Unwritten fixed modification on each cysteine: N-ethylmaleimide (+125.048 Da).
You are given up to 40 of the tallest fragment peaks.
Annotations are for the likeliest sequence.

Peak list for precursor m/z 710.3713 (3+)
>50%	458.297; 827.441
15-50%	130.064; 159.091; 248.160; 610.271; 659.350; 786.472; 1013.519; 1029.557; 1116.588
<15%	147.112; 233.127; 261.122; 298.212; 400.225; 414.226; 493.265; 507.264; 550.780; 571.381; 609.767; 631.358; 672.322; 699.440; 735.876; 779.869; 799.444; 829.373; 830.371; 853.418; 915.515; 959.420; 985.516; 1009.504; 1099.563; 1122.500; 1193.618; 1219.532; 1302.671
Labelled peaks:
147.11: y1 +K
248.16: y2 +T
458.30: y4 +PL
571.38: y5 +I
699.44: y6 +Q
786.47: y7 +S
915.52: y8 +E
1029.56: y9 +N
1116.59: y10 +S
1302.67: y11 +W
735.88: y13²⁺ +PA
659.35: b5
827.44: b7 +PA
414.23: b7²⁺
1013.52: b8 +W
507.26: b8²⁺
550.78: b9²⁺ +S
672.32: b11²⁺ +NE
779.87: b13²⁺ +SQ
1099.56: y10-NH3
631.36: a5
799.44: a7
233.13: internal PY-CO
261.12: internal PY
159.09: imm(W)
Sequences that fit:
1. LREPYPAWSNESQIPLTK (firm)
Modifications: none; Share of listed intensity explained: 76%; Backbone bonds with an ion: 11 of 17; Observed mass: 2128.092 Da

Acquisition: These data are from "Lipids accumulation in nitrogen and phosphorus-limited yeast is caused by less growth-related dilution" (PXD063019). The study's record names Yarrowia lipolytica and Rhodotorula toruloides. Sample details: strain: IFO0880; material: cells; method: label-free data-dependent acquisition, Orbitrap Fusion Lumos. For digestion, trypsin was used. Fragmentation mode: HCD.